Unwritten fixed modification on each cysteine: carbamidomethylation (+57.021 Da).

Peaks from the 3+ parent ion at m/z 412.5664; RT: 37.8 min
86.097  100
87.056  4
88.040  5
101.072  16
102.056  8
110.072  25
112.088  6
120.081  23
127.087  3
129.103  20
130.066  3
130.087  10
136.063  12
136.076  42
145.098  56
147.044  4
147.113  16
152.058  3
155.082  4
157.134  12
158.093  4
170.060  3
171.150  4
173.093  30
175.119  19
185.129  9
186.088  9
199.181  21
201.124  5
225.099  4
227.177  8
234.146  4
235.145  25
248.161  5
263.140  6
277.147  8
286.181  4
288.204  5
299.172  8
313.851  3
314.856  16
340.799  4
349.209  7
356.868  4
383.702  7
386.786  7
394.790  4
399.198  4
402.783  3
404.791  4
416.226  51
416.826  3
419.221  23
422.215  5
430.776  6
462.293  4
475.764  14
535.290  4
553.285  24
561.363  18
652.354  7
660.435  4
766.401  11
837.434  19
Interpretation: TAIIANVHPGSR
Assignment confidence: confident
PTMs: none
Formula: C53H90N18O16
Mass error: -0.7 ppm
Bond coverage: 8 of 11
Organism: Homo sapiens
Order not shown by the fragments: T1-A2, P9-S11
Annotation: 175.12 y1, 416.23 y4, 553.29 y5, 277.15 y5(2+), 652.35 y6, 766.40 y7, 383.70 y7(2+), 837.43 y8, 419.22 y8(2+), 475.76 y9(2+), 173.09 b2, 286.18 b3, 158.09 y1-NH3, 399.20 y4-NH3, 155.08 b2-H2O, 145.10 a2, 157.13 int(AI-CO), 185.13 int(AI), 186.09 int(AN), 199.18 int(II-CO), 227.18 int(II), 299.17 int(IAN), 422.22 int(ANVH), 86.10 imm(L/I), 87.06 imm(N), 110.07 imm(H), 112.09 imm(R-NH3)

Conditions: Biological source: Homo sapiens. The sample: time: 3 h; method: label-free. Enzyme used for proteolysis: trypsin. The experiment used HCD for fragmentation.